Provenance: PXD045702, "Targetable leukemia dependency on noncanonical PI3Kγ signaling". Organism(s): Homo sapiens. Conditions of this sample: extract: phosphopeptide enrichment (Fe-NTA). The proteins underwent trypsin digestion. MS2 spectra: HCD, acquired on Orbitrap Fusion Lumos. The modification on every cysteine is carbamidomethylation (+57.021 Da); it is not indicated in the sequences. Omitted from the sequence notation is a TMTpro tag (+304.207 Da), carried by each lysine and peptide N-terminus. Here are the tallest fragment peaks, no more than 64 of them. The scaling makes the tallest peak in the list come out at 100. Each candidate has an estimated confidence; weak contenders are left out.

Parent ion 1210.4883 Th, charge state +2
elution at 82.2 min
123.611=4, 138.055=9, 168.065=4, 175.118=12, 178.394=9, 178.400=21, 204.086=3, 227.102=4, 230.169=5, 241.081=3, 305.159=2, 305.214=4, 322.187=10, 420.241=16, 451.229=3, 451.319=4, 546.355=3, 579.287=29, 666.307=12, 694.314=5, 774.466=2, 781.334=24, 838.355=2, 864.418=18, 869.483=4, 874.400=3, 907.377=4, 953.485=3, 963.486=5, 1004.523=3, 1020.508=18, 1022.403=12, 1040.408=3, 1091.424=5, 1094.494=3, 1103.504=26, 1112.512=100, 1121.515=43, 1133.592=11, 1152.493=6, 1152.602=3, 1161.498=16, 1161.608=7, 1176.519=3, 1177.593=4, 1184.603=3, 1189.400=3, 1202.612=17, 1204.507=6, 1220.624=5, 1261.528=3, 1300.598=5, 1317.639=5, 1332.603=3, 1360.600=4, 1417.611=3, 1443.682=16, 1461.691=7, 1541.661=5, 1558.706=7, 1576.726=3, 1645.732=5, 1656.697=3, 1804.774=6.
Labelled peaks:
  175.118 y1
  322.187 y2
  451.229 y3
  579.287 y4
  694.314 y5
  864.418 y7
  963.486 y8
  1020.508 y9
  1133.592 y10
  1300.598 y11
  420.241 b1
  666.307 b3
  781.334 b4
  838.355 b5
  305.159 y2-NH3
  1202.612 y11-H3PO4
  1317.639 y12-H3PO4
  1541.661 y14-H3PO4
  1656.697 y15-H3PO4
  907.377 b6-H3PO4
  1022.403 b7-H3PO4
  1189.400 b8-H3PO4
  1161.498 parent-H3PO4²⁺
  305.214 whole tag
First choice: DMDDGS[+79.9663]DS[+79.9663]LGVGLDQEFR
Confidence: 0.99
Molecular formula: C87[13C]7H149N23[15N]2O43P2S; Monoisotopic mass: 2418.9613 Da; Backbone bonds with an ion: 14 of 17; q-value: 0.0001; Precursor neutral mass: 2418.962 Da; Order not fixed by the main ion series: M2-D3, S6-D7, G12-L13